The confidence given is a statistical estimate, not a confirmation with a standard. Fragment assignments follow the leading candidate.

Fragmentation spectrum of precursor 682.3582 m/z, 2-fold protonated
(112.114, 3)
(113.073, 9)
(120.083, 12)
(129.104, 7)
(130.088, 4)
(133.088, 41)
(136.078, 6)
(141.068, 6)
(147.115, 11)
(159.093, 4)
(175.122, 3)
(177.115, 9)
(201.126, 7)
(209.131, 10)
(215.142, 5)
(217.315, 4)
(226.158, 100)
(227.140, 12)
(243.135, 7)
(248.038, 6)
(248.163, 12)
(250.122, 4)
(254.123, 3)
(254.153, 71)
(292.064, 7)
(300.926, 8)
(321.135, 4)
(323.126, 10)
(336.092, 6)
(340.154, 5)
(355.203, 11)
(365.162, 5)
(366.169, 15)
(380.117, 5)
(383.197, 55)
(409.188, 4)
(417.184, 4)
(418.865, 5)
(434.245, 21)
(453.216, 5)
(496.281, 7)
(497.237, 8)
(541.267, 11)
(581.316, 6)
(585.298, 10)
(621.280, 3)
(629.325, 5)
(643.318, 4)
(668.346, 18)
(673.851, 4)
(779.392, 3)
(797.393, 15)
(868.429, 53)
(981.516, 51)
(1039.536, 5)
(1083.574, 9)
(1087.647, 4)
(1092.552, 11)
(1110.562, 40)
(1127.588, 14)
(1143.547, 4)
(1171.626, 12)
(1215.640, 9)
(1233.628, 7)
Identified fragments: {"a1": 113.073, "Imm-F": 120.083, "y1-18": 129.104, "y1-17": 130.088, "b1": 141.068, "y1": 147.115, "Imm-W": 159.093, "int(LE-28)": 215.142, "a2": 226.158, "int(LE)": 243.135, "y2": 248.163, "b2": 254.153, "a3": 355.203, "b3-17": 366.169, "b3": 383.197, "y3": 434.245, "b4": 496.281, "y4": 581.316, "y5": 668.346, "y6": 797.393, "y7": 868.429, "y8": 981.516, "y9-18": 1092.552, "y9": 1110.562}
Call: (+26)-NLEIAESFWTK
Estimated confidence: 85%
Monoisotopic mass: 1362.6820 Da
Precursor error: +14.6 ppm
Bonds covered: 10 of 10
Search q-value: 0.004
Taxon: Leuconostoc gasicomitatum
Precursor neutral mass: 1362.702 Da
Residues the ladder does not order: none

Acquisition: Sample conditions: material: bacterial cells; medium: meat simulation medium; time: exponential growth phase. Peptides were produced with trypsin as the protease. Fragmentation: HCD; instrument: Q Exactive HF-X.